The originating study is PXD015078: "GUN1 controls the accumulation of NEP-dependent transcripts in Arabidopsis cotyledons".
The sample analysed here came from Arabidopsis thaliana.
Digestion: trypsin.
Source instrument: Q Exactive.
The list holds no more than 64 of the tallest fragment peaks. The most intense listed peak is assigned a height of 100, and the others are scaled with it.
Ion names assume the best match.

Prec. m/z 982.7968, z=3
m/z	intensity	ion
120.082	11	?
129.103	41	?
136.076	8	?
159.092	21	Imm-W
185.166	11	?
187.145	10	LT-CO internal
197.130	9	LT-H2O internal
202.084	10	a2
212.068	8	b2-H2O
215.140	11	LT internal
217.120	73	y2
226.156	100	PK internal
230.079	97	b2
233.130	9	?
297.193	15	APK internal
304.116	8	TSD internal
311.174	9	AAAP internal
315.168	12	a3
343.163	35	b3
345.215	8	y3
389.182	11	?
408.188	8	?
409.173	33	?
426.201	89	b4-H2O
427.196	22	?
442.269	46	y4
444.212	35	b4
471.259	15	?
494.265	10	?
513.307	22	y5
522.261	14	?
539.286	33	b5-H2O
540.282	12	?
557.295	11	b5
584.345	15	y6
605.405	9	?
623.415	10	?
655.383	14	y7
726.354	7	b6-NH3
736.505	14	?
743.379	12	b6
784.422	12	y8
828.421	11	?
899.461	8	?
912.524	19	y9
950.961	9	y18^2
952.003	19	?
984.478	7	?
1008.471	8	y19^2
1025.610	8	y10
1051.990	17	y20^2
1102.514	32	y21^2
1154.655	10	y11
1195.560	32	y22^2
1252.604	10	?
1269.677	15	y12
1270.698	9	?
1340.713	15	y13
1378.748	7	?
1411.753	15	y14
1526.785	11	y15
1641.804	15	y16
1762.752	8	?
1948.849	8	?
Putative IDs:
1. DNLTLWTSDMQDDAADEIKEAAAPKPT | 0.99
Modified residues: none
Formula: C125H196N32O48S
Calculated monoisotopic mass: 2945.3600 Da
Bonds covered: 23 of 26
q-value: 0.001
Neutral mass: 2945.369 Da
Order not fixed by the main ion series: D1-N2, M10-Q11, P26-T27